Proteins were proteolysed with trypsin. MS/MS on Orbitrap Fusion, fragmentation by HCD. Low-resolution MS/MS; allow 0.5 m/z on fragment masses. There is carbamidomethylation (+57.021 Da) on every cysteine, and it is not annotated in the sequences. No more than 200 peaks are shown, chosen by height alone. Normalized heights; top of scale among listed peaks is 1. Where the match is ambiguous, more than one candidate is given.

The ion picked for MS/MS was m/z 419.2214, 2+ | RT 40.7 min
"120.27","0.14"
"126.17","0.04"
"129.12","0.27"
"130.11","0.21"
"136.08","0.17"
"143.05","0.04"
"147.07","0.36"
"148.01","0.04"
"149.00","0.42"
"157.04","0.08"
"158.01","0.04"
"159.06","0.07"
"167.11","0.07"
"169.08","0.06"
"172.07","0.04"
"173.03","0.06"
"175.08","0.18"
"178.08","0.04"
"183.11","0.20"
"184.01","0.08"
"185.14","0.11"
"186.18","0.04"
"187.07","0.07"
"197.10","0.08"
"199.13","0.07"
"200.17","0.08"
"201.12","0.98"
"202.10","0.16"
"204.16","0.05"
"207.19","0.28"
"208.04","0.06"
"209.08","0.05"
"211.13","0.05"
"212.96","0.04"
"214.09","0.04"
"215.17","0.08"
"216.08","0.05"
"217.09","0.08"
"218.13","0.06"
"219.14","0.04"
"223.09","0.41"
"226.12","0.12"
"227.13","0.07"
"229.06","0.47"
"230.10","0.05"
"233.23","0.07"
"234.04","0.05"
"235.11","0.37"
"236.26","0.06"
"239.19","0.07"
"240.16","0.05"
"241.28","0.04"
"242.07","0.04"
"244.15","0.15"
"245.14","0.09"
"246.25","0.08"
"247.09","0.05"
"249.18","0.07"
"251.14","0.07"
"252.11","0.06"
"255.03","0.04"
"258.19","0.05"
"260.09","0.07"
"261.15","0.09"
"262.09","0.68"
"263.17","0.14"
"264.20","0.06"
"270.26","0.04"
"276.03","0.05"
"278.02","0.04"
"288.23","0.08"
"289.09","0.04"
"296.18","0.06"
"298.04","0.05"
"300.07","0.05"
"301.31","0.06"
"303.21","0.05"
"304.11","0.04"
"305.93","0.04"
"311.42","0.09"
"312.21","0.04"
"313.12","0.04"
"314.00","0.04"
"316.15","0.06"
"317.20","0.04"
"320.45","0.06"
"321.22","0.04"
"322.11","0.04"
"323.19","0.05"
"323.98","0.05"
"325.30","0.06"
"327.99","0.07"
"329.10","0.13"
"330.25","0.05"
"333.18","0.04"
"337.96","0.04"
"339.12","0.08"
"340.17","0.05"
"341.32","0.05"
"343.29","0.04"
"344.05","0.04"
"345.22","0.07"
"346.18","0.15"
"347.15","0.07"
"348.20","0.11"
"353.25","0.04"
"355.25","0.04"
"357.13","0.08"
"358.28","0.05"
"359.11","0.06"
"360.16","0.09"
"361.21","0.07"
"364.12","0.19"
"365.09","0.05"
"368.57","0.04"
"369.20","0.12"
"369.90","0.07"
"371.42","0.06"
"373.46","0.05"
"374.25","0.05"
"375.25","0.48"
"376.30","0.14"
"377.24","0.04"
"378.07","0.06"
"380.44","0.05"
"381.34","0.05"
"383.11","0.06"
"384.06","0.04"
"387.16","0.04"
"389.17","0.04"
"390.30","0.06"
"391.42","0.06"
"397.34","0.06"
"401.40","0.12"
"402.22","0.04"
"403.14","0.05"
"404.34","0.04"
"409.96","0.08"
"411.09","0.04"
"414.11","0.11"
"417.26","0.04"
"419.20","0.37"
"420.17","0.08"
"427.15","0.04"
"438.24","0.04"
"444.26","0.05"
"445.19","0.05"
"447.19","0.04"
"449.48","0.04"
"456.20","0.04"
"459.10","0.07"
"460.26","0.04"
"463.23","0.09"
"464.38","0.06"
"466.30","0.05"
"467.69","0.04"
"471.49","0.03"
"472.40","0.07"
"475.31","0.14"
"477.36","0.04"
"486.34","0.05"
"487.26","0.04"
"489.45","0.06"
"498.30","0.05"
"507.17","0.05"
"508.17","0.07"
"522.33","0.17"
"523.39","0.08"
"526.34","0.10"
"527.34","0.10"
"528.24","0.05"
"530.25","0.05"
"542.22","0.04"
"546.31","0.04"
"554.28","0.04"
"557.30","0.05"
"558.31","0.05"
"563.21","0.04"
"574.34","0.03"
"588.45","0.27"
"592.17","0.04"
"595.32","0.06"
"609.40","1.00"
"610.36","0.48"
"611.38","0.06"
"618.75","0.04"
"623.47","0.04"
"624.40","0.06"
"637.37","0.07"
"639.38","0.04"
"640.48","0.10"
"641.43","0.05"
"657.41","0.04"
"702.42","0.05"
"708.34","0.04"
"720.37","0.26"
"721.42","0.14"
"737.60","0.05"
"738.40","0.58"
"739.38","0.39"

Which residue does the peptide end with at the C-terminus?
K = lysine.

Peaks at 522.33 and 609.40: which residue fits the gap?
They sit 87.07 apart, and that matches serine (S) (residue mass 87.03).

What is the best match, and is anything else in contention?
* VESFLDK (0.99)

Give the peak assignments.
mz,ion
609.40,y5
201.12,a2
262.09,y2
738.40,y6
610.36,y5+i
375.25,y3
229.06,b2
147.07,y1
129.12,y1-H2O
720.37,y6-H2O
522.33,y4
244.15,y2-H2O
120.27,immonium F
721.42,y6-H2O+i
376.30,y3+i
463.23,b4
523.39,y4+i
316.15,b3

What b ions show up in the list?
b2, b3 and b4.

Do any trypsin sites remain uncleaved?
No missed cleavages.

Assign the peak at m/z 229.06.
The peak at m/z 229.06 comes from b2, that is, the first 2 residues (VE), charge 1+.